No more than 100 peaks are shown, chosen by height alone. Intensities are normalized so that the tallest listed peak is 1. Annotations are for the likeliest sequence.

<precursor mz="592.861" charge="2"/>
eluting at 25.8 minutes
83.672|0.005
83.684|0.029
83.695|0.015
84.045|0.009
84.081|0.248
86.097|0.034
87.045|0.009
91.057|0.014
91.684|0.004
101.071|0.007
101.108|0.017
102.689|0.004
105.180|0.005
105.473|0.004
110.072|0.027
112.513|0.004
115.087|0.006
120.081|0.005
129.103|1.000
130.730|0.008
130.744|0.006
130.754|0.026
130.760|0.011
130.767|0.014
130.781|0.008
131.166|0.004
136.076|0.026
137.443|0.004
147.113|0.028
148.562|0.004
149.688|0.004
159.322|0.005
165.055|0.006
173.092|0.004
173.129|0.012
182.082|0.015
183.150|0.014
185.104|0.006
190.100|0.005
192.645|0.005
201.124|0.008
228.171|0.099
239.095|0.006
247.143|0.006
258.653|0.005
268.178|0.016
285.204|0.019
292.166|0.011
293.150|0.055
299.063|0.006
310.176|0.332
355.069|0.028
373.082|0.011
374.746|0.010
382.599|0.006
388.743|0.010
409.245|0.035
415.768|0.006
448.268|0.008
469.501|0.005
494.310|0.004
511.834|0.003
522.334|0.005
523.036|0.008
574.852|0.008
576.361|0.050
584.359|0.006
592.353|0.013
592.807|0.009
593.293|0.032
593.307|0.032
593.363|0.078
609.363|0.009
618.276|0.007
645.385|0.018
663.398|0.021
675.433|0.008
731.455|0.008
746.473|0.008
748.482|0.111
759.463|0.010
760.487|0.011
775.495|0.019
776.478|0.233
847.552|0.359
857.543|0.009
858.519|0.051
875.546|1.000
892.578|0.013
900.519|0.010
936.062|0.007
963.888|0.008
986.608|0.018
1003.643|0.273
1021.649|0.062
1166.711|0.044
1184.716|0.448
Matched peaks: 182.08 y1+ +Y, 310.18 y2+ +K, 409.25 y3+ +V, 522.33 y4+ +I, 609.36 y5+ +S, 900.52 y7+ +YK, 285.20 b2+ +KR, 448.27 b3+ +Y, 576.36 b4+ +K, 663.40 b5+ +S, 776.48 b6+ +I, 388.74 b6++, 875.55 b7+ +V, 1003.64 b8+ +K, 292.17 y2-H2O+, 293.15 y2-NH3+, 268.18 b2-NH3+, 645.39 b5-H2O+, 857.54 b7-H2O+, 858.52 b7-NH3+, 986.61 b8-NH3+, 101.11 a1+, 748.48 a6+, 847.55 a7+, 1184.72 prec+, 173.13 int SI-CO, 201.12 int SI, 228.17 int VK, 84.08 imm K-NH3, 86.10 imm L/I, 136.08 imm Y
Candidate: KRYKSIVKY
Probability: 99%
Next best: none close
Mods: none
Backbone bonds with an ion: 7 of 8
From protein: Farnesyl pyrophosphate synthase (FDPS, P14324)
Neutral mass: 1183.707 Da
Residues the ladder does not order: K1-R2

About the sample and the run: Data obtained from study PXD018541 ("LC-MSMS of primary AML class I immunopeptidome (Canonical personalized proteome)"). In terms of species, the sample is from Homo sapiens. The sample: material: leukemic blasts; clinical group: acute myeloid leukemia; extract: MHC class I peptides. The peptides were measured without protease digestion. Acquisition was done on Q Exactive HF.